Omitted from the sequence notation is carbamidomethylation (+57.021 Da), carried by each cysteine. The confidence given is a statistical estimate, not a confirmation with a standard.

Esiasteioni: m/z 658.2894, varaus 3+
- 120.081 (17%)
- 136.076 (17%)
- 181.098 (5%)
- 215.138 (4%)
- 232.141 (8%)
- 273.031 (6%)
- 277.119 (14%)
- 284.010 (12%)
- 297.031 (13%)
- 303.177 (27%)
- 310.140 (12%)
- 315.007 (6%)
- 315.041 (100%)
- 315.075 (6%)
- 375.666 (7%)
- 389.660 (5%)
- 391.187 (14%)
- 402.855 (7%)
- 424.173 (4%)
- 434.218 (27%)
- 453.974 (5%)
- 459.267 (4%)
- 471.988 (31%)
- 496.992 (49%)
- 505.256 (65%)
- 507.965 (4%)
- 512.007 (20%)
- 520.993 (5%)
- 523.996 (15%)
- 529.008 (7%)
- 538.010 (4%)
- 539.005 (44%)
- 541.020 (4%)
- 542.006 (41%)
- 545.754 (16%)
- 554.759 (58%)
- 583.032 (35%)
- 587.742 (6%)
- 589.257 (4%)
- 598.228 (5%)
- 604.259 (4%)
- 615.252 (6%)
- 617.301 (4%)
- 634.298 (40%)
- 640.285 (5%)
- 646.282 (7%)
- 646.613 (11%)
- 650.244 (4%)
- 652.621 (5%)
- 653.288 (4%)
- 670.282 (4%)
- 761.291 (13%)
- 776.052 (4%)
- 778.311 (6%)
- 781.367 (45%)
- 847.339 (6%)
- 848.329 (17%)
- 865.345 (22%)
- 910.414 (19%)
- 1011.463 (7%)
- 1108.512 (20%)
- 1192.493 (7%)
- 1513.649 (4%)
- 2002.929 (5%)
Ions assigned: 232.141: y2 +GR; 303.177: y3 +A; 434.218: y4 +M; 505.256: y5 +A; 634.298: y6 +E; 781.367: y7 +F; 391.187: y7++; 910.414: y8 +E; 1011.463: y9 +T; 1108.512: y10 +P; 554.759: y10++; 615.252: b5; 778.311: b6 +Y; 865.345: b7 +S; 1192.493: b10 +PTE; 545.754: y10-H2O++; 598.228: b5-NH3; 761.291: b6-NH3; 847.339: b7-H2O; 848.329: b7-NH3; 277.119: internal EF; 604.259: internal PTEFE; 120.081: Imm-F; 136.076: Imm-Y
Likeliest peptide: QGENWYSPTEFEAMAGR (near certain, 99%)
PTMs: none; Chemical formula: C86H121N23O29S; Precursor error: +2.1 ppm; Backbone bonds with an ion: 11 of 16; Protein's organism: Homo sapiens; Order not shown by the fragments: Q1-W5, G16-R17

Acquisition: Sample organism: Homo sapiens. For digestion, trypsin was used. MS/MS fragmentation: HCD.